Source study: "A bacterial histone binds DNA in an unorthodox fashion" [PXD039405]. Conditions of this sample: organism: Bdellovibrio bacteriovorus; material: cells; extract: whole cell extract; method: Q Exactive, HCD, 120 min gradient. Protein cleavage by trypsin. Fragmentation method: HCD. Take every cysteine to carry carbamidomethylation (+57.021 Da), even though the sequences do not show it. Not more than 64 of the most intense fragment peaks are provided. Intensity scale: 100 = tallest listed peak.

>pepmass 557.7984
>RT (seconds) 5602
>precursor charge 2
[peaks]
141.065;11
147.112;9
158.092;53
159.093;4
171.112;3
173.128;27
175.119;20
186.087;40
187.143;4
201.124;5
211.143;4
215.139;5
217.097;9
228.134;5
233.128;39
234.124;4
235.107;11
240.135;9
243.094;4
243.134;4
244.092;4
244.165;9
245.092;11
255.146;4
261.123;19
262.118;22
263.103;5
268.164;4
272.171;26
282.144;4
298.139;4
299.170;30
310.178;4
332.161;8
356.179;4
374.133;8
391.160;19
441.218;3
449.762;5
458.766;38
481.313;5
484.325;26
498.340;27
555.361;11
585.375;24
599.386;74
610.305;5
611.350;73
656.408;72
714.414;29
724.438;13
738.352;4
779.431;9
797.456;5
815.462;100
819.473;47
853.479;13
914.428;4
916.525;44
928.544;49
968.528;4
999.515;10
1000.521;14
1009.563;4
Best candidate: FNELPLEPR
How sure: 0.99
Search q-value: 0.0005
Species: Bdellovibrio bacteriovorus
Precursor neutral mass: 1113.582 Da
Annotation:
- y1-NH3, 158.092
- y1-NH3 isotope, 159.093
- y1, 175.119
- a2, 234.124
- b2-NH3, 245.092
- y2-NH3, 255.146
- b2, 262.118
- y2, 272.171
- b3-NH3, 374.133
- b3, 391.160
- y5, 611.350
- y6, 724.438
- y7, 853.479